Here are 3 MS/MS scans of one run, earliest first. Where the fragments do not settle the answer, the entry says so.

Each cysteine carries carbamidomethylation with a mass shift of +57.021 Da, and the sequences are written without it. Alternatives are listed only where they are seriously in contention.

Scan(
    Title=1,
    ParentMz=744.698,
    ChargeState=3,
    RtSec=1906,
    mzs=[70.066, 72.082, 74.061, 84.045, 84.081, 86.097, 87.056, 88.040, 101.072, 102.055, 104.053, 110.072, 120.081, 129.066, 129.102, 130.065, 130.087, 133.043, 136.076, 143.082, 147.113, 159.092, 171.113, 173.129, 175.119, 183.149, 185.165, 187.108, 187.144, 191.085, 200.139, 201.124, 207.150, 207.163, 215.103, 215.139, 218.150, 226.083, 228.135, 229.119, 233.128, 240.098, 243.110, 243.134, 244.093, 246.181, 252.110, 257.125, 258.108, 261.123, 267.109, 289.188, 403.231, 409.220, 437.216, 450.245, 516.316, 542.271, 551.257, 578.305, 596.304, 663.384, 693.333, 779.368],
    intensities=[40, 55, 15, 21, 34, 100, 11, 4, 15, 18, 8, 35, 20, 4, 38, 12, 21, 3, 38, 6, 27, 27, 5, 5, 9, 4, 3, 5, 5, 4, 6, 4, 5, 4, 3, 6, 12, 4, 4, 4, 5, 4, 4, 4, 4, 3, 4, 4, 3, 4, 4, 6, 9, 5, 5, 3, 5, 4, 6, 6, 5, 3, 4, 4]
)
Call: no peptide assigned
Observed mass: 2231.072 Da

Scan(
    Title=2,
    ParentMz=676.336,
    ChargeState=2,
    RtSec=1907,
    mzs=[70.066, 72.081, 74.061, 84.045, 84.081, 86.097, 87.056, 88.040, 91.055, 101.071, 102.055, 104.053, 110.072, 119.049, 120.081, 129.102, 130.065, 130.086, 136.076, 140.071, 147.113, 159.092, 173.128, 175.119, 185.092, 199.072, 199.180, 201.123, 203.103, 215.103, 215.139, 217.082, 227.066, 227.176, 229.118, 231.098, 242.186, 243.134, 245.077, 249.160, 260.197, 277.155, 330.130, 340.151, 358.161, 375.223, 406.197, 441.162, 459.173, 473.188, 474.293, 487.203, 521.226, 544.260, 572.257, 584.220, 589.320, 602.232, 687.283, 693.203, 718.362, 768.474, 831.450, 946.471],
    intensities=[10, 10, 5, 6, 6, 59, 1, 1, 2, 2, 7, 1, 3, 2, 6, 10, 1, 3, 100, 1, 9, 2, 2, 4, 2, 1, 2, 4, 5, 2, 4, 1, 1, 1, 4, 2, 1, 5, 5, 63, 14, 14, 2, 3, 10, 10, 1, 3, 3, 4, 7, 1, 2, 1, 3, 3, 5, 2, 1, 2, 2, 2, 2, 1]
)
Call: YLEDLEDVDLK
Confidence: 99%
Theoretical neutral mass: 1350.6555 Da | Backbone bonds with an ion: 9 of 10 | Observed mass: 1350.657 Da | Residues the ladder does not order: Y1-L2
Fragment annotation: immonium V at 72.081; immonium E-18 at 84.045; immonium K-17 at 84.081; immonium L/I at 86.097; immonium D at 88.040; immonium E at 102.055; y1-18 at 129.102; y1-17 at 130.086; immonium Y at 136.076; y1 at 147.113; int. DL-28 at 201.123; int. DV at 215.103; int. LE-28 at 215.139; int. ED-28 at 217.082; int. ED-18 at 227.066; int. DL at 229.118; y2-18 at 242.186; int. LE at 243.134; int. ED at 245.077; a2 at 249.160; y2 at 260.197; b2 at 277.155; int. DVD at 330.130; int. LED-18 at 340.151; int. LED at 358.161; y3 at 375.223; b3 at 406.197; int. EDVD at 459.173; int. DLED at 473.188; y4 at 474.293; int. EDLE at 487.203; b4 at 521.226; y5 at 589.320; y6 at 718.362; y7 at 831.450; y8 at 946.471

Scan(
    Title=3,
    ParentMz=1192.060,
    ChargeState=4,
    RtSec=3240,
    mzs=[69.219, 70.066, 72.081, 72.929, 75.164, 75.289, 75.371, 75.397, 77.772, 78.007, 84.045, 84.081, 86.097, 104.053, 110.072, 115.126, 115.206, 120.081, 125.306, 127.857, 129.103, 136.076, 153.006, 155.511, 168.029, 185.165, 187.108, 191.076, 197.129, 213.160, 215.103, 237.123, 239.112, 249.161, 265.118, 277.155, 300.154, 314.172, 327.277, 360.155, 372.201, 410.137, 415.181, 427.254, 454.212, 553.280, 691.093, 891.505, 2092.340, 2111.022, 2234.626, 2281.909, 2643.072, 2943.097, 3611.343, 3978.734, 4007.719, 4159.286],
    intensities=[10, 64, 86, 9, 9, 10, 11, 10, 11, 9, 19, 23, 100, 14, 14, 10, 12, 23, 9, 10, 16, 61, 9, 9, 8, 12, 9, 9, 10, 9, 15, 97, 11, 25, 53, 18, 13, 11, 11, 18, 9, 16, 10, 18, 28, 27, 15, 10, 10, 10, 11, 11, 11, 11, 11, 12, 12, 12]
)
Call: TYLN[Deamidated]GDHVTHPDFMLYDALDVVLYMDPMCLDAFPKLVCFK
Confidence: 60%
Other possibilities: anything else (40%)
Observed mass: 4764.211 Da
Fragment annotation: immonium P at 70.066; immonium V at 72.081; immonium K-17 at 84.081; immonium L/I at 86.097; immonium M at 104.053; immonium H at 110.072; immonium F at 120.081; y1-18 at 129.103; immonium Y at 136.076; int. VL-28 at 185.165; int. DV-28 at 187.108; int. VL at 213.160; int. DV at 215.103; a2 at 237.123; int. TH at 239.112; b2 at 265.118; y2-17 at 277.155; int. DAL at 300.154; int. DVV at 314.172; int. PDF at 360.155; int. YMD at 410.137; int. DALD at 415.181; int. LDVV at 427.254; y3 at 454.212; y4 at 553.280; y7 at 891.505

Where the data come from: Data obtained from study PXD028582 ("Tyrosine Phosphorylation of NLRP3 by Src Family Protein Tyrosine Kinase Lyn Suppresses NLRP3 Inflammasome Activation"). Organism(s): Mus musculus. Suspension trapping (quartz filter over C18) digestion; Q Exactive HF, MS1 380-1700 m/z at 60,000 resolution, top-10 HCD at 30,000 resolution, 30 s dynamic exclusion; Byonic search. Enzymatic digestion was performed using trypsin. Mass spectrometer: Q Exactive HF.